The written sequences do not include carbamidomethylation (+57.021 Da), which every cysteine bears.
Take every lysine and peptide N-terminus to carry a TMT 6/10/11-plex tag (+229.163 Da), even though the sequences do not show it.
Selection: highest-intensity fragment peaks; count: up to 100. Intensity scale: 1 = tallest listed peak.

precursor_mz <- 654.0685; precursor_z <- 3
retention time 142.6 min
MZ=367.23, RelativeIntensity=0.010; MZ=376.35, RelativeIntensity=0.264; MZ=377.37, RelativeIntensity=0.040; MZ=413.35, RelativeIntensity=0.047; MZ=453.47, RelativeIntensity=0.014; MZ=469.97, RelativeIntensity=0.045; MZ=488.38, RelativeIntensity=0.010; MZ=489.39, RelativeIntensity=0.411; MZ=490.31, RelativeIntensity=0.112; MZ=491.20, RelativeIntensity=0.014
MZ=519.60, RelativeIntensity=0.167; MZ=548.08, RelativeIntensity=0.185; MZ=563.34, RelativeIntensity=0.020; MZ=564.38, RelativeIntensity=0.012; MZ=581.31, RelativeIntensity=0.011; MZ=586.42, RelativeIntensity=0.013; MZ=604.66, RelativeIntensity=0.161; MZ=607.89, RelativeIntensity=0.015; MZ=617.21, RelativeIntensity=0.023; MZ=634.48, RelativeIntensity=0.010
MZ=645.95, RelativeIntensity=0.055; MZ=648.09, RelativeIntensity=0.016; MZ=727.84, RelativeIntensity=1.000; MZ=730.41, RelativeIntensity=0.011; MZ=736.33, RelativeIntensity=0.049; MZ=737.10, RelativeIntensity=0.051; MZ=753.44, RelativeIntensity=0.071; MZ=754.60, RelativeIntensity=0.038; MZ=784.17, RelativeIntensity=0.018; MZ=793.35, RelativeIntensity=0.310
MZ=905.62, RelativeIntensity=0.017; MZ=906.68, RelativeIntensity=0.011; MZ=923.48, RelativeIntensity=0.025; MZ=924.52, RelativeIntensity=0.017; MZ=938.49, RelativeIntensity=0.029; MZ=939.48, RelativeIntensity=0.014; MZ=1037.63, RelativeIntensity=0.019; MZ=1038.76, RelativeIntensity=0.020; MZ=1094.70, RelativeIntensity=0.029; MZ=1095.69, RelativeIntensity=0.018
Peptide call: IGDAAAPLVGLTYIK, 0.99
Precursor mass error: +1.3 ppm
Bond coverage: 8 of 14
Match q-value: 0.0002
Source protein: Hsp70-Hsp90 organizing protein 2 (PAPYR_10873, A0ABQ8U510)
Residues: 136-150
Protein's organism: Paratrimastix pyriformis
Measured neutral mass: 1959.184 Da
Stretches of unproven order: I1-A6, T12-Y13
Fragment annotation:
  376.35 y1
  489.39 y2
  753.44 y4
  923.48 y6
  617.21 y9++
  413.35 b7++
  938.49 b8
  469.97 b8++
  1037.63 b9
  519.60 b9++
  1094.70 b10
  548.08 b10++
  604.66 b11++
  793.35 b14++
  645.95 b12-H2O++
  727.84 b13-H2O++
  490.31 y2 isotope
  754.60 y4 isotope
  924.52 y6 isotope
  939.48 b8 isotope
  1095.69 b10 isotope

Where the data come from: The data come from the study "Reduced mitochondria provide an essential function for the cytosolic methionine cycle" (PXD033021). Organism of origin: Paratrimastix pyriformis. Sample details: material: cells; tmt channels: differential centrifugation subcellular fractions (LOPIT). Digest: trypsin. Mass spectrometer Orbitrap Fusion, fragmentation CID. The fragment scans are low resolution (about ±0.5 m/z).